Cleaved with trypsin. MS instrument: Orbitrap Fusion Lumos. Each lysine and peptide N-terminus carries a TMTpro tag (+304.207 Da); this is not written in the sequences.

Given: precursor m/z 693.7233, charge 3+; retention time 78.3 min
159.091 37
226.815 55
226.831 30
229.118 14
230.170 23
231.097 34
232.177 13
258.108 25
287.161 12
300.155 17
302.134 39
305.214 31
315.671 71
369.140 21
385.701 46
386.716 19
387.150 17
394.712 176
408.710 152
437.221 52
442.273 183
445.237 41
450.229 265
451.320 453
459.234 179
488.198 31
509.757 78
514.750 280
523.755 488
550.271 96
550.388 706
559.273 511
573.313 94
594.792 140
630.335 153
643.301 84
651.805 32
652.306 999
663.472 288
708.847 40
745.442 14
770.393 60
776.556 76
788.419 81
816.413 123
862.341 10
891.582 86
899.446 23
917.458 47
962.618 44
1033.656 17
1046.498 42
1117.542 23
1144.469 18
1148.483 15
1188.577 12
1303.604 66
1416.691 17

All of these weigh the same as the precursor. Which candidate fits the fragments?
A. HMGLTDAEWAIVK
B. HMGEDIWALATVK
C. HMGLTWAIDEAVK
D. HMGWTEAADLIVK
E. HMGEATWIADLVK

The peptide is HMGWTEAADLIVK (D).

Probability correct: 0.99
Peak assignments: 159.091 -> immonium W, 229.118 -> int DL, 231.097 -> int TE, 258.108 -> int AAD, 287.161 -> b(2)^2+, 300.155 -> int ADL, 302.134 -> int TEA, 305.214 -> intact tag, 315.671 -> b(3)^2+, 387.150 -> int EAAD, 408.710 -> b(4)^2+, 442.273 -> b(1), 450.229 -> b(5)-18^2+, 451.320 -> y(1), 459.234 -> b(5)^2+, 514.750 -> b(6)-18^2+, 523.755 -> b(6)^2+, 550.271 -> b(7)-18^2+, 550.388 -> y(2), 559.273 -> b(7)^2+, 573.313 -> b(2), 594.792 -> b(8)^2+, 630.335 -> b(3), 643.301 -> b(9)-18^2+, 652.306 -> b(9)^2+, 663.472 -> y(3), 708.847 -> b(10)^2+, 776.556 -> y(4), 788.419 -> a(4), 816.413 -> b(4), 891.582 -> y(5), 899.446 -> b(5)-18, 917.458 -> b(5), 962.618 -> y(6), 1033.656 -> y(7), 1046.498 -> b(6), 1117.542 -> b(7), 1188.577 -> b(8), 1303.604 -> b(9), 1416.691 -> b(10)